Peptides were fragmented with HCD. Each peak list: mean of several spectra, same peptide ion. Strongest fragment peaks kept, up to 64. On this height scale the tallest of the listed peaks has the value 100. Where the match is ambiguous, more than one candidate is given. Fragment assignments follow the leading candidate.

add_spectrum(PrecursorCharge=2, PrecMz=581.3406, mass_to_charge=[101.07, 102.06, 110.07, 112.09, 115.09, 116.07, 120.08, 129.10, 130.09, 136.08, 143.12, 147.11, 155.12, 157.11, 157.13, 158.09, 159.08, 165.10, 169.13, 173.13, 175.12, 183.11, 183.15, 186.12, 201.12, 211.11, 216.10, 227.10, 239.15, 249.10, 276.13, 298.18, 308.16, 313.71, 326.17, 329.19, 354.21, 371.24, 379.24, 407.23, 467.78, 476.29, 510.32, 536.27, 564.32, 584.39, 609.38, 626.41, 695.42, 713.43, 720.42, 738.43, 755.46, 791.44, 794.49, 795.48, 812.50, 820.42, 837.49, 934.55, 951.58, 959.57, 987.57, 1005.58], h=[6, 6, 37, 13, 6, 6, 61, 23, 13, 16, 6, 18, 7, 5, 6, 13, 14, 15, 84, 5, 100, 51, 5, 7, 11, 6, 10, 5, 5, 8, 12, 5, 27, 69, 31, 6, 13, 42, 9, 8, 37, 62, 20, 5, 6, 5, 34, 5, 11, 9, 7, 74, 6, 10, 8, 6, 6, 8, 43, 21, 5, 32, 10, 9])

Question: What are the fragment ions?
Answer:
mz,ion
175.12,y1 +R
371.24,y3 +PV
626.41,y5 +VR
313.71,y5^2
755.46,y6 +E
951.58,y8 +PV
476.29,y8^2
211.11,b2 +Q[Gln->pyro-Glu]V
308.16,b3 +P
407.23,b4 +V
536.27,b5 +E
791.44,b7 +VR
987.57,b9 +PV
157.11,y1-H2O
158.09,y1-NH3
354.21,y3-NH3
510.32,y4-NH3
609.38,y5-NH3
738.43,y6-NH3
837.49,y7-NH3
934.55,y8-NH3
467.78,y8-NH3^2
183.11,a2
379.24,a4
959.57,a9
326.17,PVE internal
102.06,imm E
112.09,imm R-NH3

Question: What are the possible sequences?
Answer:
#1 Q[Gln->pyro-Glu]VPVEVRPVR - secure

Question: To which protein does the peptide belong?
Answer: Small ribosomal subunit protein uS7 (rpsG, P02359), residues 86 to 95.